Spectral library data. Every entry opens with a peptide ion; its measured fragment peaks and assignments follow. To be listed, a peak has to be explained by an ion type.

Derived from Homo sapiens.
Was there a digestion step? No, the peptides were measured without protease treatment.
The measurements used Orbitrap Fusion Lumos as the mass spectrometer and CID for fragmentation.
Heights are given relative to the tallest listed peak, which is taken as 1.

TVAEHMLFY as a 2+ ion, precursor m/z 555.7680
mass_to_charge:173.128; RelativeIntensity:0.09; ann:a2,
mass_to_charge:182.081; RelativeIntensity:0.32; ann:y1,
mass_to_charge:201.123; RelativeIntensity:0.08; ann:b2,
mass_to_charge:329.149; RelativeIntensity:0.58; ann:y2,
mass_to_charge:442.229; RelativeIntensity:0.56; ann:y3,
mass_to_charge:456.225; RelativeIntensity:0.12; ann:b8-H2O++,
mass_to_charge:669.307; RelativeIntensity:0.04; ann:b6,
mass_to_charge:782.386; RelativeIntensity:0.88; ann:b7,
mass_to_charge:910.412; RelativeIntensity:0.48; ann:y7,
mass_to_charge:929.455; RelativeIntensity:1.00; ann:b8
Probability: 0.90

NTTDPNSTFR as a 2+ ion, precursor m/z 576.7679
mass_to_charge:188.103; RelativeIntensity:0.06; ann:a2,
mass_to_charge:199.071; RelativeIntensity:0.05; ann:b2-NH3,
mass_to_charge:216.098; RelativeIntensity:0.25; ann:b2,
mass_to_charge:299.134; RelativeIntensity:0.05; ann:b3-H2O,
mass_to_charge:322.187; RelativeIntensity:0.06; ann:y2,
mass_to_charge:361.185; RelativeIntensity:0.06; ann:y6++,
mass_to_charge:414.161; RelativeIntensity:0.20; ann:b4-H2O,
mass_to_charge:415.145; RelativeIntensity:0.06; ann:b4-NH3,
mass_to_charge:423.236; RelativeIntensity:0.03; ann:y3,
mass_to_charge:432.172; RelativeIntensity:0.22; ann:b4,
mass_to_charge:460.216; RelativeIntensity:0.14; ann:y8-H2O++,
mass_to_charge:469.220; RelativeIntensity:0.02; ann:y8++,
mass_to_charge:510.268; RelativeIntensity:0.05; ann:y4,
mass_to_charge:510.738; RelativeIntensity:0.06; ann:y9-H2O++,
mass_to_charge:519.746; RelativeIntensity:0.08; ann:y9++,
mass_to_charge:721.363; RelativeIntensity:1.00; ann:y6,
mass_to_charge:836.390; RelativeIntensity:0.55; ann:y7,
mass_to_charge:919.430; RelativeIntensity:0.06; ann:y8-H2O,
mass_to_charge:937.437; RelativeIntensity:0.76; ann:y8
Probability: 0.99

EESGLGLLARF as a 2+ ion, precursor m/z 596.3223
mass_to_charge:322.187; RelativeIntensity:0.26; ann:y2,
mass_to_charge:385.136; RelativeIntensity:0.15; ann:b4-H2O,
mass_to_charge:393.224; RelativeIntensity:0.41; ann:y3,
mass_to_charge:498.219; RelativeIntensity:0.21; ann:b5-H2O,
mass_to_charge:504.777; RelativeIntensity:0.21; ann:b10-H2O++,
mass_to_charge:505.277; RelativeIntensity:0.25; ann:b10-H2O++ iso1,
mass_to_charge:506.308; RelativeIntensity:1.00; ann:y4,
mass_to_charge:513.782; RelativeIntensity:0.53; ann:b10++,
mass_to_charge:555.239; RelativeIntensity:0.34; ann:b6-H2O,
mass_to_charge:619.397; RelativeIntensity:0.18; ann:y5,
mass_to_charge:668.325; RelativeIntensity:0.50; ann:b7-H2O,
mass_to_charge:676.413; RelativeIntensity:0.65; ann:y6,
mass_to_charge:781.409; RelativeIntensity:0.20; ann:b8-H2O,
mass_to_charge:933.552; RelativeIntensity:0.16; ann:y9,
mass_to_charge:1008.549; RelativeIntensity:0.18; ann:b10-H2O
Probability: 0.99